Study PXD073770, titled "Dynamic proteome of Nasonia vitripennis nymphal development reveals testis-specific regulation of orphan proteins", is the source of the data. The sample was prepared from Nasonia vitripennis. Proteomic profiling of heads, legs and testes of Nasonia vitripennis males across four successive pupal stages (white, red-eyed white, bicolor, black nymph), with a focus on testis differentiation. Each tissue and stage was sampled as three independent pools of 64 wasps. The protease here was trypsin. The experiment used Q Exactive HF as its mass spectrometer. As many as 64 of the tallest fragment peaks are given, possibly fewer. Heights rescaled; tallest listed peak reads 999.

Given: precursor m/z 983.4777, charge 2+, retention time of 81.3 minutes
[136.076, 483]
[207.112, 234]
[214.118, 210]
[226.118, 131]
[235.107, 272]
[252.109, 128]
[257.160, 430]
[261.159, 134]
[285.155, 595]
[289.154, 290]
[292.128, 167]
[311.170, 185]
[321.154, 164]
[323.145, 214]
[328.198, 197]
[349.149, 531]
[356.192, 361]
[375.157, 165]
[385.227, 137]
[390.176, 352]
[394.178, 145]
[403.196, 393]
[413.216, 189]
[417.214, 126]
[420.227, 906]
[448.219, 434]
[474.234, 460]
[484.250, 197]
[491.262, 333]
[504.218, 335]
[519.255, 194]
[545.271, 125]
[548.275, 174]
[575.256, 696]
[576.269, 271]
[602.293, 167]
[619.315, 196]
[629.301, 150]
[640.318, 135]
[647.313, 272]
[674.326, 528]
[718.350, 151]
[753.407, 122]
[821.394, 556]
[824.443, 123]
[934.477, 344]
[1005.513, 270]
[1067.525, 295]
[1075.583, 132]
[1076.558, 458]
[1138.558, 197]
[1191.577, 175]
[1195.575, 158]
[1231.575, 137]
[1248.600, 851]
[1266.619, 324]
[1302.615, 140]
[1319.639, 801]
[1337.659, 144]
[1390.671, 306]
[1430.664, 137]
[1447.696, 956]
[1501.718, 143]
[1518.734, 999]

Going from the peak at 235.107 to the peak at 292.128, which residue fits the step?
Delta = 57.021; match: glycine (G) (residue mass 57.021).

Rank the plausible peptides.
YAGGVAGAAGDAALFVANHAY [99%]

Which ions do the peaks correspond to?
136.076 is imm. Y; 207.112 is a2; 214.118 is internal GGV; 235.107 is b2; 252.109 is internal NH; 261.159 is internal LF; 285.155 is internal VAN; 292.128 is b3; 321.154 is a4; 323.145 is internal ANH; 349.149 is b4; 390.176 is y3; 448.219 is b5; 491.262 is a6; 504.218 is y4; 519.255 is b6; 575.256 is y5; 619.315 is a8; 629.301 is b8-H2O; 647.313 is b8; 674.326 is y6; 718.350 is b9; 821.394 is y7; 934.477 is y8; 1005.513 is y9; 1076.558 is y10; 1191.577 is y11; 1231.575 is y12-NH3; 1248.600 is y12; 1302.615 is y13-NH3; 1319.639 is y13; 1390.671 is y14; 1430.664 is y15-NH3; 1447.696 is y15; 1518.734 is y16

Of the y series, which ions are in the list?
y3, y4, y5, y6, y7, y8, y9, y10, y11, y12, y13, y14, y15 and y16.

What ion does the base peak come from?
The signal at m/z 1518.734 is annotated y16: the last 16 residues (AGAAGDAALFVANHAY), charge 1+.

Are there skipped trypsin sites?
There are none.